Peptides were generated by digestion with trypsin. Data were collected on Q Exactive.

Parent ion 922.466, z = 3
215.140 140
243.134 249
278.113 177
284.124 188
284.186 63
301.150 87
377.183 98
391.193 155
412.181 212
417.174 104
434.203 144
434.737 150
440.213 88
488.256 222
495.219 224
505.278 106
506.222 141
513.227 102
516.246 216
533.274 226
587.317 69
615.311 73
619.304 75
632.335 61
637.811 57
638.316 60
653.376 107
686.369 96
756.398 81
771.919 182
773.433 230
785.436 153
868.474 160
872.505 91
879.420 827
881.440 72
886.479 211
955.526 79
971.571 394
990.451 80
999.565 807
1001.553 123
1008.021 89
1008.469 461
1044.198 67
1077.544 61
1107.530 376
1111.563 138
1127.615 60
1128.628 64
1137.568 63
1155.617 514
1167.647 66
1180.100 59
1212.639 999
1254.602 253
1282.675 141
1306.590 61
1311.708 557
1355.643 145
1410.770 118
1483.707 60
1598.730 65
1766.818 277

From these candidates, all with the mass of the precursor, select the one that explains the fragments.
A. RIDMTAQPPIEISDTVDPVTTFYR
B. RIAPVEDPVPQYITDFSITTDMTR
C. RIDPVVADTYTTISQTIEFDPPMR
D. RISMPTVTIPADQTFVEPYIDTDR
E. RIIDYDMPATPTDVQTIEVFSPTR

D, that is, RISMPTVTIPADQTFVEPYIDTDR.

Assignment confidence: 0.99
Fragment matches: [(391.193, "y3+"), (506.222, "y4+"), (619.304, "y5+"), (879.420, "y7+"), (440.213, "y7++"), (1008.469, "y8+"), (1107.530, "y9+"), (1254.602, "y10+"), (1355.643, "y11+"), (1483.707, "y12+"), (1598.730, "y13+"), (1766.818, "y15+"), (686.369, "b6+"), (785.436, "b7+"), (886.479, "b8+"), (999.565, "b9+"), (1167.647, "b11+"), (1282.675, "b12+"), (756.398, "b14++"), (301.150, "y5-H2O++"), (990.451, "y8-H2O+"), (868.474, "b8-H2O+"), (434.737, "b8-H2O++"), (971.571, "a9+"), (215.140, "int. TI"), (284.124, "int. PAD"), (377.183, "int. QTF"), (412.181, "int. PADQ"), (513.227, "int. PADQT")]